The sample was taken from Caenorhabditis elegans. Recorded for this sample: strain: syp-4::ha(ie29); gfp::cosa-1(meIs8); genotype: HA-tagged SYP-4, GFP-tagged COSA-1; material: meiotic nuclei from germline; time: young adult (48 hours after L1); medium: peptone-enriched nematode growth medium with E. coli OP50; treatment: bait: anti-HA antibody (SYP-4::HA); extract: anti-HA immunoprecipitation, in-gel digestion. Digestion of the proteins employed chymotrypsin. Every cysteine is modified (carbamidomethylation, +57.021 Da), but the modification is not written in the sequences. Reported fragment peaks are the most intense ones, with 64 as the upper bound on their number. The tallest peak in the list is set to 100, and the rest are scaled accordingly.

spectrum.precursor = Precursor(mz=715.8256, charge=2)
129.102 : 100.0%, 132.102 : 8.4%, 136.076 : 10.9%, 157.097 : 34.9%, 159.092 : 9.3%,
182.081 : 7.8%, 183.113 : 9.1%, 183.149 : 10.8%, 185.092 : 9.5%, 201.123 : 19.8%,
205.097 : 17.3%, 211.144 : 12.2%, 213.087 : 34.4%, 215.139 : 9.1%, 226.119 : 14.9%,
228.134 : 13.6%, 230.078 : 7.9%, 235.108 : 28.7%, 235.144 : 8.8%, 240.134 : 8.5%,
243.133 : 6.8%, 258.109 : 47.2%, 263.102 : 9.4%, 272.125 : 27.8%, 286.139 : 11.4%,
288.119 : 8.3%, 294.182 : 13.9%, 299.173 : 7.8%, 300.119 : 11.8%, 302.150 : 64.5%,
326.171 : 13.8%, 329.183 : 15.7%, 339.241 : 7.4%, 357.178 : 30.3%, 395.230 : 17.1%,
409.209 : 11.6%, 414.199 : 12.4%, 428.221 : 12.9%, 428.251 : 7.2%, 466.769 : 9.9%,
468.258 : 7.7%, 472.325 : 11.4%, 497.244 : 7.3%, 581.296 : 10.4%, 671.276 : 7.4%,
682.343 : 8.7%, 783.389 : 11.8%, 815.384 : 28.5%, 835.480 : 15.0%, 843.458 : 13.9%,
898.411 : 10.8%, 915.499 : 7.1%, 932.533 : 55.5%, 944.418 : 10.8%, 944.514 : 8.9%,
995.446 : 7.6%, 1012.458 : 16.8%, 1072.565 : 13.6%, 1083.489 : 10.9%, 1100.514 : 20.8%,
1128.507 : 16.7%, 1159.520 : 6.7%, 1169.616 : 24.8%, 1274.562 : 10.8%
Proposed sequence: GVDFNDTTGETKF
Conf.: very strong, 99%
Modified residues: none
Molecular formula: C62H91N15O24
Calculated mass: 1429.6361 Da
Mass error: +0.4 ppm
Intensity explained: 26%
Bond coverage: 9 of 12
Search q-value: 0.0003
From protein: Ufm1-specific protease (odr-8, Q94218)
Precursor neutral mass: 1429.637 Da
Order taken from the database: G1-V2, G9-E10, K12-F13
Interpreted peaks: 129.102 -> a2; 157.097 -> b2; 272.125 -> b3; 395.230 -> y3; 1012.458 -> y9; 294.182 -> y2; 783.389 -> y7; 1274.562 -> y11; 898.411 -> y8; 581.296 -> y5; 682.343 -> y6; 288.119 -> int TGE; 1159.520 -> y10